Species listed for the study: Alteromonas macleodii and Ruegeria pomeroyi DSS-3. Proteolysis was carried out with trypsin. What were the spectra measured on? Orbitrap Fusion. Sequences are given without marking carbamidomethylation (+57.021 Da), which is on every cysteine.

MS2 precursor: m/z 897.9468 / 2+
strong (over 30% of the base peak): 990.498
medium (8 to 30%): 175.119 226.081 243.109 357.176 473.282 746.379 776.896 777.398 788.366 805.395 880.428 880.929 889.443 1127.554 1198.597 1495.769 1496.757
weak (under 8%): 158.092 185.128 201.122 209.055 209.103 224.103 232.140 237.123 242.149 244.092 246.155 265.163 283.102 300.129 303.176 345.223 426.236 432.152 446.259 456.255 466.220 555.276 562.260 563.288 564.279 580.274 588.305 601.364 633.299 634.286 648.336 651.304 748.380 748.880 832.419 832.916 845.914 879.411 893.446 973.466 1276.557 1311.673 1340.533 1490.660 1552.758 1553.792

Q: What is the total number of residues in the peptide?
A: Its length is 17 residues.

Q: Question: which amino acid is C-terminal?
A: Residue: arginine (R).

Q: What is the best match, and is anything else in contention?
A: NQGPSLAHPFGTDQLGR
Match confidence: 99%
Other contenders: none in contention

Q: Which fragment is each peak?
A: 158.09 -> y1-NH3, 175.12 -> y1, 185.13 -> internal LA, 201.12 -> internal SL, 209.10 -> internal AH, 226.08 -> b2-NH3, 232.14 -> y2, 242.15 -> internal QL, 243.11 -> b2, 244.09 -> internal DQ, 283.10 -> b3-NH3, 300.13 -> b3, 345.22 -> y3, 357.18 -> internal DQL, 456.26 -> y4-NH3, 473.28 -> y4, 555.28 -> y10-H2O 2+, 564.28 -> y10 2+, 580.27 -> b6-NH3, 588.31 -> y5, 651.30 -> b7-NH3, 746.38 -> y7, 748.38 -> y14 2+, 748.88 -> y14 2+ iso1, 776.90 -> y15 2+, 777.40 -> a8, 788.37 -> b8-NH3, 805.40 -> b8, 832.42 -> y16-NH3 2+, 832.92 -> y16-NH3 2+ iso1, 889.44 -> p-NH3 2+, 893.45 -> y8, 973.47 -> y9-NH3, 990.50 -> y9, 1127.55 -> y10, 1198.60 -> y11, 1311.67 -> y12, 1495.77 -> y14